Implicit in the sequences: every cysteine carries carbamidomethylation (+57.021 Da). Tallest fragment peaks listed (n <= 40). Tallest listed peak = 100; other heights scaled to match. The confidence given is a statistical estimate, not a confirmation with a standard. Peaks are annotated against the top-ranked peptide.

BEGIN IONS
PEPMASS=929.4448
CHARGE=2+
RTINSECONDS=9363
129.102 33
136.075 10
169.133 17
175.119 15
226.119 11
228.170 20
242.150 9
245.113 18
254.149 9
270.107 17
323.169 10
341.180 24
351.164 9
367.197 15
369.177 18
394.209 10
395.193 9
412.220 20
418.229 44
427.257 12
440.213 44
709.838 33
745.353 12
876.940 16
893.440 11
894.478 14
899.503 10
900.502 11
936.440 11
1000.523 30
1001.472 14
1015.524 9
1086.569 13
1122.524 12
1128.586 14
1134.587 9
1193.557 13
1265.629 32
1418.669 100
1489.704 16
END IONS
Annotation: 418.23 -> y4, 936.44 -> y8, 1122.52 -> y9, 1193.56 -> y10, 1418.67 -> y12, 709.84 -> y12^2+, 1489.70 -> y13, 745.35 -> y13^2+, 270.11 -> b3, 369.18 -> b4, 440.21 -> b5, 129.10 -> y1-H2O, 351.16 -> b4-H2O, 341.18 -> a4, 412.22 -> a5, 226.12 -> internal PQ, 254.15 -> internal GPV
Assignment: DGPVAPQAWNQFEPSSK 0.90
Modified residues: none
Formula: C83H120N22O27
Monoisotopic mass: 1856.8693 Da
Precursor error: +3.1 ppm
Explained intensity: 56%
Cleavages seen: 7 of 16
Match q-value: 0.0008
Neutral mass: 1856.875 Da
Order not shown by the fragments: D1-P3, P6-Q7, N10-E13, P14-K17

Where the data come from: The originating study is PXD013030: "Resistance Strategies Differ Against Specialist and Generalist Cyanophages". Sample conditions: organism: Synechococcus; treatment: cyanophage infection. The digesting enzyme was trypsin. Note that the data were acquired on Q Exactive with HCD fragmentation.